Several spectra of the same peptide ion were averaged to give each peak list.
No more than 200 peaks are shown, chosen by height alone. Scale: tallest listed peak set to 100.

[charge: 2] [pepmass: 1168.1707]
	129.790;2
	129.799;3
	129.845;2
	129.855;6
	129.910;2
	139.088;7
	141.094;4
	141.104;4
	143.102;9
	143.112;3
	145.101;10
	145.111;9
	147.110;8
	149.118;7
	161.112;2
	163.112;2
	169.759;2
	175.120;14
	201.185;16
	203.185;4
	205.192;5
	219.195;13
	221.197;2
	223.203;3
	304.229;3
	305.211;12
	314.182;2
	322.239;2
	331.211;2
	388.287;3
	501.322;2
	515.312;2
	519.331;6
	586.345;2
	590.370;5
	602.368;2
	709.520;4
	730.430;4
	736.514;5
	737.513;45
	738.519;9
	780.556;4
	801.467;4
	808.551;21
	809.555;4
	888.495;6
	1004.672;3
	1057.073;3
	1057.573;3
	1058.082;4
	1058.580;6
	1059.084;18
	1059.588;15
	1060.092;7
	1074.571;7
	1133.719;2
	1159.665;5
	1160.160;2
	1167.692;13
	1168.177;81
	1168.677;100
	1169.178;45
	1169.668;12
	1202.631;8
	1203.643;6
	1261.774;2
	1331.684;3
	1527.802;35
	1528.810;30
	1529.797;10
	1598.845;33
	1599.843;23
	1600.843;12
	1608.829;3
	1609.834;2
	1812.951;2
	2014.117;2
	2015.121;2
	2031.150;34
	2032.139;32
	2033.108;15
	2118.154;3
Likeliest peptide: [iTRAQ8plex]-K[iTRAQ8plex]APVEQWSAGATGLGVR
Chance of being right: 0.99
PTMs: an iTRAQ 8-plex tag on the N-terminus and an iTRAQ 8-plex tag on K1; Bonds covered: 12 of 16; From protein: Peptidase B (pepB, P37095); Organism: Escherichia coli
Marked peaks:
  175.120 y1 +R
  331.211 y3 +GV
  501.322 y5 +GL
  602.368 y6 +T
  730.430 y8 +GA
  801.467 y9 +A
  888.495 y10 +S
  1074.571 y11 +W
  1202.631 y12 +Q
  1331.684 y13 +E
  1527.802 y15 +PV
  1598.845 y16 +A
  737.513 b1 +[iTRAQ8plex]-K[iTRAQ8plex]
  808.551 b2 +A
  1004.672 b4 +PV
  1133.719 b5 +E
  1261.774 b6 +Q
  314.182 y3-NH3
  709.520 a1
  780.556 a2
  1159.665 precursor-NH3^2
  1168.177 precursor^2
  305.211 whole tag
  738.519 b1+i
  809.555 b2+i
  1160.160 precursor-NH3^2+i
  1168.677 precursor^2+i
  1169.178 precursor^2+2i
  1169.668 precursor^2+3i
  1203.643 y12+i
  1528.810 y15+i
  1529.797 y15+2i
  1599.843 y16+i
  1600.843 y16+2i

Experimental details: The sample analysed here came from Escherichia coli. Fragmentation method: HCD.